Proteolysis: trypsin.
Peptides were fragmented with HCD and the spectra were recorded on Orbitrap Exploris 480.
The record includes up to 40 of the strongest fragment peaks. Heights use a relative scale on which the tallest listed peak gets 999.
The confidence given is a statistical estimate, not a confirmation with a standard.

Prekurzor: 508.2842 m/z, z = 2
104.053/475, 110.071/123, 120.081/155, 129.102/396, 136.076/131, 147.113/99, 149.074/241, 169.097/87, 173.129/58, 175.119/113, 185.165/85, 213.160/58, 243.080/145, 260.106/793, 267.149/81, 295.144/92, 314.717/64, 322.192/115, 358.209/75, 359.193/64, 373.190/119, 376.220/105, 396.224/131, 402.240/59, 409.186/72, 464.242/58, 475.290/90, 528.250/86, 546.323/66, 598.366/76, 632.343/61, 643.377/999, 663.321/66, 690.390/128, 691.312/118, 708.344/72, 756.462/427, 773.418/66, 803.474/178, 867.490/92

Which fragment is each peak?
643.377 y6
260.106 b2
104.053 imm(M)
756.462 y7
129.102 y1-H2O
243.080 b2-NH3
396.224 PAVQ internal
373.190 b3
322.192 y6++
376.220 y3
147.113 y1
867.490 y8-NH3
475.290 y4
169.097 PA internal
358.209 y3-H2O
546.323 y5
359.193 y3-NH3

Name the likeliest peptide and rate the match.
- MQLPAVQTK | 99%

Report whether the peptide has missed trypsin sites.
No.

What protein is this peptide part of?
Homoserine O-acetyltransferase (metXA, B2ULH3), residues 1 to 9.